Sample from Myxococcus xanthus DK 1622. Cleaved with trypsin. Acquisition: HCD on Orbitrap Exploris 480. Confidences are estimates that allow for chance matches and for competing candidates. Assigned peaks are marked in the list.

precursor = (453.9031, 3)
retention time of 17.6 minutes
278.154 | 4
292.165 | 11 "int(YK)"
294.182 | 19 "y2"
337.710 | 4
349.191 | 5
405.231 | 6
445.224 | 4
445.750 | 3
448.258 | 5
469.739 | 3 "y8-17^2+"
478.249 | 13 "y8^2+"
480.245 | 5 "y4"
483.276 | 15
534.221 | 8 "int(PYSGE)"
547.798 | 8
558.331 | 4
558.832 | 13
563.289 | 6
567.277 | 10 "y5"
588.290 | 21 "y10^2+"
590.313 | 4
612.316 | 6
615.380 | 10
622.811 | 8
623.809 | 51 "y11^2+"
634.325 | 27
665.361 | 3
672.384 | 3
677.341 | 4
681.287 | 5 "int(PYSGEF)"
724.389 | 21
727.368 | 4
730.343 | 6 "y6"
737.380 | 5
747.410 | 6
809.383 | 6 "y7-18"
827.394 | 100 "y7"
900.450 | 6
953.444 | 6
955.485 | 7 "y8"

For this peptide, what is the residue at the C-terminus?
Lysine (K).

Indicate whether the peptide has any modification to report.
Modifications to report: none.

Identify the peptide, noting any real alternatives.
LAGYKPYSGEFK (confidence 99%)
Likely also present: C(cam)LADVAMK, charge 2, m/z 454.22; its peaks: y2 278.154, y3 349.191, y4 448.258, y5 563.289, y6 634.325, y7 747.410